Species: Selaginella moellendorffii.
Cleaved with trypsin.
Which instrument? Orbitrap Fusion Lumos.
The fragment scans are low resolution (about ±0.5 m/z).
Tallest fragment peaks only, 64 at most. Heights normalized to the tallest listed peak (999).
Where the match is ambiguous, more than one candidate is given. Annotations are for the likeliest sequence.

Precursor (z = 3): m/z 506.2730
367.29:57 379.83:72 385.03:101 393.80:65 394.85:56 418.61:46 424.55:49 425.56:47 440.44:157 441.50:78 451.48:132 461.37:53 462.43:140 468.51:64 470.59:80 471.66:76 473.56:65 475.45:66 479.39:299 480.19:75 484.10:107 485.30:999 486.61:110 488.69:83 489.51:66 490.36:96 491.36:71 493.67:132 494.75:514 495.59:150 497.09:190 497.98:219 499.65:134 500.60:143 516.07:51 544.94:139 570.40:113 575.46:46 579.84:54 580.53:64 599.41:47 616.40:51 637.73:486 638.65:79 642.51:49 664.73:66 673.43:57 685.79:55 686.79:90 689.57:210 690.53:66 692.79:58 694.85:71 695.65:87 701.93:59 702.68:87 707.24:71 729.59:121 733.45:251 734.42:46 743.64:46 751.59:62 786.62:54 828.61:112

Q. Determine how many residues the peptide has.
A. 13 residues in total.

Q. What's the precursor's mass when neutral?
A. It comes to 1515.797 Da, via (m/z − 1.00728) × 3.

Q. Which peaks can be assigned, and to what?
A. 689.57 y6, 451.48 y8++ +LV, 637.73 y11++ +DKE, 616.40 b5, 729.59 b6 +L, 828.61 b7 +V, 500.60 parent-H2O+++, 690.53 y6 isotope

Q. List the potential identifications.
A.
1) NEDKELVGKPLM[+15.9949]K: confident, 99%

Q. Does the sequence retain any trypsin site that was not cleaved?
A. It contains 1, located after K4.

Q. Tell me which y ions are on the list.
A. y6, y8 and y11.

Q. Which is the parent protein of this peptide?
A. Tr-type G domain-containing protein (SELMODRAFT_411087, D8RGJ4), residues 307 to 319; it is shared, with other genes numbering 1.

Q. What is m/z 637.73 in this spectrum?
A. The ion at m/z 637.73 is y11++, corresponding to the last 11 residues (DKELVGKPLMK), charge 2+.